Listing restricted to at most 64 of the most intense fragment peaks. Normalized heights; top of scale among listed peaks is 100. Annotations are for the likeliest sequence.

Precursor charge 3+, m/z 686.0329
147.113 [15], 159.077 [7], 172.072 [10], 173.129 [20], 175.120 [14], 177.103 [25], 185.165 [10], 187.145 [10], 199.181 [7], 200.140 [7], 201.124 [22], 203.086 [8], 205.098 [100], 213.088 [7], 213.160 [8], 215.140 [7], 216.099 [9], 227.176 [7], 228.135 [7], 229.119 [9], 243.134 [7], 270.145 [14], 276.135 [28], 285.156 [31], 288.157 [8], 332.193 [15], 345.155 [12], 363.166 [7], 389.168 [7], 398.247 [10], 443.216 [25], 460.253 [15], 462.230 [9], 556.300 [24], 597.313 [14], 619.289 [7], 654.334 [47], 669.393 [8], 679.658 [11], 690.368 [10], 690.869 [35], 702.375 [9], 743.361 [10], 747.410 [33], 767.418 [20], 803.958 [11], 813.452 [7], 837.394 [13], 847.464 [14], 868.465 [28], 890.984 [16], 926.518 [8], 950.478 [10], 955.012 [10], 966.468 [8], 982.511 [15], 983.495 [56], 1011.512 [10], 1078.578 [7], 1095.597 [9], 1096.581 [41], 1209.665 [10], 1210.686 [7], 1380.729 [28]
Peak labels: 147.113 is y1, 159.077 is int(AS), 172.072 is int(GN), 173.129 is int(SL-CO), 177.103 is a2, 187.145 is int(TL-CO), 199.181 is int(LL-CO), 200.140 is int(NL-CO), 201.124 is int(SL), 205.098 is b2, 215.140 is int(TL), 216.099 is int(GAS), 227.176 is int(LL), 228.135 is int(NL), 229.119 is int(LN(+0.98)), 270.145 is int(SSL-H2O), 276.135 is b3, 285.156 is int(LGN), 288.157 is int(SSL), 332.193 is y3, 345.155 is b4-H2O, 363.166 is b4, 398.247 is int(LLGN), 460.253 is y4, 597.313 is y5, 654.334 is y6, 690.869 is y13^2, 747.410 is y14^2, 767.418 is y7, 803.958 is y15^2, 868.465 is y8, 890.984 is y17^2, 955.012 is y19^2, 966.468 is y9-NH3, 983.495 is y9, 1078.578 is y10-H2O, 1096.581 is y10, 1209.665 is y11, 1210.686 is y11 M+1, 1380.729 is y13
What it could be:
* FGASSLLGNLLN(+0.98)TLGHQGQK (0.80)
* FGASSLLGN(+0.98)LLNTLGHQGQK (0.15)
Protein: Deoxyribose-phosphate aldolase (deoC, Q7N932)
Residues: 235-254
Protein's organism: Photorhabdus laumondii

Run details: Source species: Photorhabdus laumondii. Enzyme used for proteolysis: trypsin. Instrument for these spectra: Q Exactive.